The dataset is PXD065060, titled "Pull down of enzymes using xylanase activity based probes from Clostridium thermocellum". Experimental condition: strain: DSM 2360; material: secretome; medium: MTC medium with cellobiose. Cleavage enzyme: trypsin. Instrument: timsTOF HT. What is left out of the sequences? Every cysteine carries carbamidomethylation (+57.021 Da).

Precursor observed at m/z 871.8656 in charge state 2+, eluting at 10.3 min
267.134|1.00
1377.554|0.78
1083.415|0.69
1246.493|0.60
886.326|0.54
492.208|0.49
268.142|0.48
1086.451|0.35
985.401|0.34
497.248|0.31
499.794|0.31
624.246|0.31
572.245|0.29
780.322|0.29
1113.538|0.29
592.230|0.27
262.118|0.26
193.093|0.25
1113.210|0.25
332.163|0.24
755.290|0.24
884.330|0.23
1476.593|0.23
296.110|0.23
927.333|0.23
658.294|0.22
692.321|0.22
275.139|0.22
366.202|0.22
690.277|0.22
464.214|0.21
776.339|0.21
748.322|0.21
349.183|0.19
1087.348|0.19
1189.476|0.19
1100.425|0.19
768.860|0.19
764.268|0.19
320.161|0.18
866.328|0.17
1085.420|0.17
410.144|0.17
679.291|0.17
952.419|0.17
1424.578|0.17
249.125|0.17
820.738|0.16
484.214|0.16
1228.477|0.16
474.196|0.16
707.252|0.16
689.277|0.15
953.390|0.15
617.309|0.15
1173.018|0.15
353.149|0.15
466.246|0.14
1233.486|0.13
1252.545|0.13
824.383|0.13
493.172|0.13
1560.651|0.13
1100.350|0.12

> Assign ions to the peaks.
ion	m/z
y2	267.134
y3	366.202
y4	497.248
y7	952.419
b3	320.161
b5	492.208
b10	1083.415
b11	1246.493
b12	1377.554
b13	1476.593
y2-18	249.125
b5-18	474.196
b7-18	658.294
b11-18	1228.477
a5	464.214
MVT internal	332.163
PSDEYY internal	755.290

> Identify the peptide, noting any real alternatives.
GYVGDPSDEYYMVTF
Certainty: near certain

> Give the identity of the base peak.
Peak at m/z 267.134, assigned y2: the last 2 residues (TF), charge 1+.

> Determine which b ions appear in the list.
b3, b5, b10, b11, b12 and b13.

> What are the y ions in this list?
y2, y3, y4 and y7.